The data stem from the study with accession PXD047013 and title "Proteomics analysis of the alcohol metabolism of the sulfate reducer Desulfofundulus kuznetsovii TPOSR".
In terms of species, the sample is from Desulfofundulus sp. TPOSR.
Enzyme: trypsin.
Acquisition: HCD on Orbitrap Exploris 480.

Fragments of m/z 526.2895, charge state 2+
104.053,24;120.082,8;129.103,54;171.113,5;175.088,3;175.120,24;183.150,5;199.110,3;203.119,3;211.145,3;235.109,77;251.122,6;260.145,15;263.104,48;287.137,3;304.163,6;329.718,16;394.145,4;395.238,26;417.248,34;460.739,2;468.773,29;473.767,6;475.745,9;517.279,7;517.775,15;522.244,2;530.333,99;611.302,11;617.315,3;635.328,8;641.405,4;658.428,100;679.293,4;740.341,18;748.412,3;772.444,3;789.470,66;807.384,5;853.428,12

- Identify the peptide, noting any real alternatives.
  1. DFMKIIER (99%)

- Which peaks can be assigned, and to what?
  104.053 = imm(M), 120.082 = imm(F), 175.120 = y1, 235.109 = a2, 260.145 = internal-MK, 263.104 = b2, 287.137 = y2-NH3, 304.163 = y2, 329.718 = y5++, 394.145 = b3, 395.238 = y6++, 417.248 = y3, 468.773 = y7++, 517.279 = p-H2O++, 517.775 = p-NH3++, 522.244 = b4, 530.333 = y4, 617.315 = b5-H2O, 635.328 = b5, 641.405 = y5-NH3, 658.428 = y5, 748.412 = b6, 772.444 = y6-NH3, 789.470 = y6

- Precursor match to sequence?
  The mass error is +10.7 ppm, as the calculated m/z is 526.2839.

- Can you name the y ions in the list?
  y1, y2, y3, y4, y5, y6 and y7.

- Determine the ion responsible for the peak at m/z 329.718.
  At m/z 329.718 the ion is y5++, which denotes the last 5 residues (KIIER), charge 2+.

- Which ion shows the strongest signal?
  m/z 658.428: y5, the last 5 residues (KIIER), charge 1+.